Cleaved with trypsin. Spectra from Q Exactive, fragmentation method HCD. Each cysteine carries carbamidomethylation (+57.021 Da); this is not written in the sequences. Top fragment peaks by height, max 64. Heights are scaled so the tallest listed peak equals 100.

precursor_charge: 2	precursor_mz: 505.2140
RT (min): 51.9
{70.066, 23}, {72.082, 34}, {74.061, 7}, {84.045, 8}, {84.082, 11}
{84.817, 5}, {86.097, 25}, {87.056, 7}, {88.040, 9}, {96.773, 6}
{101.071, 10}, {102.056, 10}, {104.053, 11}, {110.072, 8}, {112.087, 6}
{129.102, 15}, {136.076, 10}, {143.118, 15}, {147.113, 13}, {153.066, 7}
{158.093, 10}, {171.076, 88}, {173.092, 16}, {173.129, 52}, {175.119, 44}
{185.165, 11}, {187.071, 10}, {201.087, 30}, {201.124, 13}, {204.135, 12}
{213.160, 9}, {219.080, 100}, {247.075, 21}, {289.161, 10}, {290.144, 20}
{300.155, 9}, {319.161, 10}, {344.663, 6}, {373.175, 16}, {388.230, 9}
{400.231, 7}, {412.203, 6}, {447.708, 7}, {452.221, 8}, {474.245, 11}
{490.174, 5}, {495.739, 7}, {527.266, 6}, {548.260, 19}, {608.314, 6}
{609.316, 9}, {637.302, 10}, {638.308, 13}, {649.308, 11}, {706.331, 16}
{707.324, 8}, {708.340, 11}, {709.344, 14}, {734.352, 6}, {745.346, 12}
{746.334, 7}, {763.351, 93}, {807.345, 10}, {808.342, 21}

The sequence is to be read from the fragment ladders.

The neutral mass calculated from the precursor m/z 505.2140 and charge 2+ is 1008.413 Da.

y series, read from the C-terminus, beginning at water plus a proton (19.018):
y1 175.119: +156.101 = R
y2 289.161: +114.042 = N
y3 388.230: +99.069 = V
y4 548.260: +160.030 = C(+57.02)
y5 649.308: +101.048 = T
y6 706.331: +57.023 = G
y7 763.351: +57.020 = G
The last y ion falls 246.07 short of MH+, which corresponds to maybe D + M; order not shown

Result: (246.07 Da)GGTCVNR, incomplete where a mass is shown.

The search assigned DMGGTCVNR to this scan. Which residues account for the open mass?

DM weighs 246.067, for the gap of 246.07.
Calculated mass 1008.412 Da; observed 1008.413 Da.

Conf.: very strong
Fragment ions: y1 at 175.119; y2 at 289.161; y3 at 388.230; y4 at 548.260; y5 at 649.308; y6 at 706.331; y7 at 763.351; b2 at 247.075; y1-NH3 at 158.093; y6-H2O^2 at 344.663; y7-H2O at 745.346; y7-H2O^2 at 373.175; a1 at 88.040; a2 at 219.080; imm(V) at 72.082; imm(T) at 74.061; imm(N) at 87.056; imm(M) at 104.053; imm(R-NH3) at 112.087